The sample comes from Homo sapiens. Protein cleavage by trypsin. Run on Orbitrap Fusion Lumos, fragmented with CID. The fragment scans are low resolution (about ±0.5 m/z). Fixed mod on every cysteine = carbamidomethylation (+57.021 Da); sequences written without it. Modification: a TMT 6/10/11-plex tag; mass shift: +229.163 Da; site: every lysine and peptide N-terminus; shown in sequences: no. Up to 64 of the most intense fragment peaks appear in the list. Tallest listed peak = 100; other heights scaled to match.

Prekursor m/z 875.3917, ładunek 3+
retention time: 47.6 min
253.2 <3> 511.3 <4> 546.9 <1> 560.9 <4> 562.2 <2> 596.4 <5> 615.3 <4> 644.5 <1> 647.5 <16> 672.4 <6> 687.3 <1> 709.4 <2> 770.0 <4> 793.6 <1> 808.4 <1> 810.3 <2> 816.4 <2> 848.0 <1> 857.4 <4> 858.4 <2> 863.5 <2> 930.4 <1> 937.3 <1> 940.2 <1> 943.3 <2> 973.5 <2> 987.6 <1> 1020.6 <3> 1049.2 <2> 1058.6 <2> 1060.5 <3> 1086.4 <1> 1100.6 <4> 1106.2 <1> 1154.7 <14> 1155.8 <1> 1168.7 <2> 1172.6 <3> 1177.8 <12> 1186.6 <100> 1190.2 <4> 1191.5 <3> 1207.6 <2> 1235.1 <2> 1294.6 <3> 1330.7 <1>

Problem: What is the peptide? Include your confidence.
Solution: GSGPSGGSGGGANGTSFSYTFHGDPH (99%)

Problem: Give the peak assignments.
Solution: 253.2: y2, 511.3: b4-NH3, 615.3: b5, 672.4: b6, 1060.5: y9, 1100.6: b22^2, 1154.7: b13-H2O, 1155.8: b13-H2O M+1, 1172.6: b13, 1177.8: b24-H2O^2, 1186.6: b24^2, 1294.6: y11, 1330.7: b15